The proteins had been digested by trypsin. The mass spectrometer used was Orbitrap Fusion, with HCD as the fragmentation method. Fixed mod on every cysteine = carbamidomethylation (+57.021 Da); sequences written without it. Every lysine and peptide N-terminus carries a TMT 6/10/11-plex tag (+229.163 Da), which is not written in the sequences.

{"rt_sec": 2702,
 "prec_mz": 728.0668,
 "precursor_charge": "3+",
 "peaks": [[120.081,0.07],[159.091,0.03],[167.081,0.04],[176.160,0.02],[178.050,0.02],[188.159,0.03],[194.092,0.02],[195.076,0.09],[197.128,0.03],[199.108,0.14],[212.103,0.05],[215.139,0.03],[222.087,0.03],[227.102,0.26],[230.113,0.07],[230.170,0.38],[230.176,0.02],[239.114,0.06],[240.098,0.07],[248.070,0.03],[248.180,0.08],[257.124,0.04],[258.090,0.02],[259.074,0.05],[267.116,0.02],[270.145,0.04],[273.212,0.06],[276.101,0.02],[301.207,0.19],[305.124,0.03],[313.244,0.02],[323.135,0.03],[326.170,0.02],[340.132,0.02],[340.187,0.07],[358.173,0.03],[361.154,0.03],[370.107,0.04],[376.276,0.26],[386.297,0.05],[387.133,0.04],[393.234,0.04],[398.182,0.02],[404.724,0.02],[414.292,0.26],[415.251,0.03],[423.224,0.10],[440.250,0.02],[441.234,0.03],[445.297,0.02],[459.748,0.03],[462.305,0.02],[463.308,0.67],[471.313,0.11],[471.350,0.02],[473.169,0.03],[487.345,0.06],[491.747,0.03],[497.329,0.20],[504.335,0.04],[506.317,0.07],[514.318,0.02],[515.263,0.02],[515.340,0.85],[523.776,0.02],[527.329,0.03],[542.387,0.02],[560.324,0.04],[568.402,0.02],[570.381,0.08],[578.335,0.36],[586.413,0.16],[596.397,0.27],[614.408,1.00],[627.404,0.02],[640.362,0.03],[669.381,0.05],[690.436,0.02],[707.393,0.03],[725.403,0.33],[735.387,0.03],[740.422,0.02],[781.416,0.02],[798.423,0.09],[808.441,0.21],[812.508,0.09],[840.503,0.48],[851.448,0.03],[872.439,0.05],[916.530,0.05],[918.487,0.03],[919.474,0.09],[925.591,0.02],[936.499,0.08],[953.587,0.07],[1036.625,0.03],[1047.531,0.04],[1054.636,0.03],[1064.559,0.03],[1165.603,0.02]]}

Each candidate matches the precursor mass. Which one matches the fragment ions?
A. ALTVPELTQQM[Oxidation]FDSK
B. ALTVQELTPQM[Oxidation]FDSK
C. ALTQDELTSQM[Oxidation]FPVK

A

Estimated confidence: 99%
Fragment assignments: 120.081 [imm F], 197.128 [int(VP)], 199.108 [int(PE-CO)], 212.103 [int(TQ-H2O)], 215.139 [int(LT)], 227.102 [int(PE)], 230.113 [int(TQ)], 230.170 [cleaved tag], 257.124 [int(QQ)], 273.212 [a_1], 276.101 [int(QM[Oxidation])], 301.207 [b_1], 326.170 [int(VPE)], 340.187 [int(PEL)], 358.173 [int(TQQ)], 376.276 [y_1], 386.297 [a_2], 414.292 [b_2], 441.234 [int(PELT)], 445.297 [y_2-H2O], 463.308 [y_2], 487.345 [a_3], 491.747 [y_6-H2O^2], 497.329 [b_3-H2O], 515.340 [b_3], 560.324 [y_3-H2O], 578.335 [y_3], 586.413 [a_4], 596.397 [b_4-H2O], 614.408 [b_4], 707.393 [y_4-H2O], 725.403 [y_4], 808.441 [y_5-CH4SO], 812.508 [a_6], 840.503 [b_6], 872.439 [y_5], 925.591 [a_7], 936.499 [y_6-CH4SO], 953.587 [b_7], 1036.625 [b_8-H2O], 1054.636 [b_8], 1064.559 [y_7-CH4SO], 1165.603 [y_8-CH4SO]